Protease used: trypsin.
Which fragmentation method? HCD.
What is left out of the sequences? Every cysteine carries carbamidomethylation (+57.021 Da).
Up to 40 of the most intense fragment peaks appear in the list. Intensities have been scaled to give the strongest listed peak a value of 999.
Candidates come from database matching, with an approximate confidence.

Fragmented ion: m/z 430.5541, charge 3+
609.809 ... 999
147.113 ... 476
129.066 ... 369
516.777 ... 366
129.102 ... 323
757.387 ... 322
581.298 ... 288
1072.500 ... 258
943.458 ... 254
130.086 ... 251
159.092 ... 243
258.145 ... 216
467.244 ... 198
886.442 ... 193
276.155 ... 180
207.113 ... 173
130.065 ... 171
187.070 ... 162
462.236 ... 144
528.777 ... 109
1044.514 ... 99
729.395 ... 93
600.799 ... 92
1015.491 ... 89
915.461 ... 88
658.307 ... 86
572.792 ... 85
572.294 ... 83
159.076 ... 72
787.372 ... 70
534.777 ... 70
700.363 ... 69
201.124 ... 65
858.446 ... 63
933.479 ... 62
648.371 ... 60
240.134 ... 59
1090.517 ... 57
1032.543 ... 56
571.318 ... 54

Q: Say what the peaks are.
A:
* 147.113 = y(1)
* 276.155 = y(2)
* 462.236 = y(3)
* 933.479 = y(7)
* 467.244 = y(7)²⁺
* 1032.543 = y(8)
* 516.777 = y(8)²⁺
* 581.298 = y(9)²⁺
* 609.809 = y(10)²⁺
* 129.066 = b(2)
* 129.102 = y(1)-H2O
* 130.086 = y(1)-NH3
* 258.145 = y(2)-H2O
* 915.461 = y(7)-H2O
* 572.294 = y(9)-H2O²⁺
* 600.799 = y(10)-H2O²⁺
* 159.076 = GE-CO internal
* 187.070 = GE internal
* 159.092 = imm W
* 572.792 = y(9)-H2O²⁺ M+1

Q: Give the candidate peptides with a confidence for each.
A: AGEVSREVWEK (confident, 99%)

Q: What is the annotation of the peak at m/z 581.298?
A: Ion y(9)²⁺ is the peak at m/z 581.298: the last 9 residues (EVSREVWEK), charge 2+.

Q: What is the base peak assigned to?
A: m/z 609.809: y(10)²⁺, the last 10 residues (GEVSREVWEK), charge 2+.